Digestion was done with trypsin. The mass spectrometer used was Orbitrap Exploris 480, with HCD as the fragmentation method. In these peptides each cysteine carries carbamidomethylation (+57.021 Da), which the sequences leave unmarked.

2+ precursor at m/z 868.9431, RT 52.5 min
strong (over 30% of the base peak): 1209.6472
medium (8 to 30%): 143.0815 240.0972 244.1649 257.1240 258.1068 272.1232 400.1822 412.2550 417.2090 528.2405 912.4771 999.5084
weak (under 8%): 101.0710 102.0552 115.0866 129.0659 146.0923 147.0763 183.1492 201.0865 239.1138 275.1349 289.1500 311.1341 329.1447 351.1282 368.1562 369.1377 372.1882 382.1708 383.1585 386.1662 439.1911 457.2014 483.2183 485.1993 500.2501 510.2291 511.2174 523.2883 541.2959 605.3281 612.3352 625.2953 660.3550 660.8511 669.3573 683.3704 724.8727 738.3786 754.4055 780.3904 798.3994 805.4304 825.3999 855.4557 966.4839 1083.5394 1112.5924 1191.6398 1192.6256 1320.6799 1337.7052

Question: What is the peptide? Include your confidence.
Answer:
1. AAEQQPISGTAAAEPAPK [99%]

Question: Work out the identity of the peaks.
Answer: 244.1649 -> y2, 412.2550 -> y4, 541.2959 -> y5, 612.3352 -> y6, 683.3704 -> y7, 754.4055 -> y8, 855.4557 -> y9, 912.4771 -> y10, 999.5084 -> y11, 1112.5924 -> y12, 1209.6472 -> y13, 605.3281 -> y13++, 1337.7052 -> y14, 669.3573 -> y14++, 143.0815 -> b2, 272.1232 -> b3, 400.1822 -> b4, 528.2405 -> b5, 625.2953 -> b6, 738.3786 -> b7, 523.2883 -> y5-H2O, 1191.6398 -> y13-H2O, 1192.6256 -> y13-NH3, 1320.6799 -> y14-NH3, 660.3550 -> y14-H2O++, 724.8727 -> y15-NH3++, 382.1708 -> b4-H2O, 383.1585 -> b4-NH3, 510.2291 -> b5-H2O, 511.2174 -> b5-NH3, 115.0866 -> a2, 372.1882 -> a4, 201.0865 -> AE internal, 240.0972 -> EQ-H2O internal, 257.1240 -> QQ internal, 258.1068 -> EQ internal, 311.1341 -> AEQ-H2O internal, 329.1447 -> AEQ internal, 368.1562 -> EQQ-H2O internal, 386.1662 -> EQQ internal, 457.2014 -> AEQQ internal, 483.2183 -> EQQP internal, 101.0710 -> imm. Q, 102.0552 -> imm. E, 660.8511 -> y14-H2O++ iso1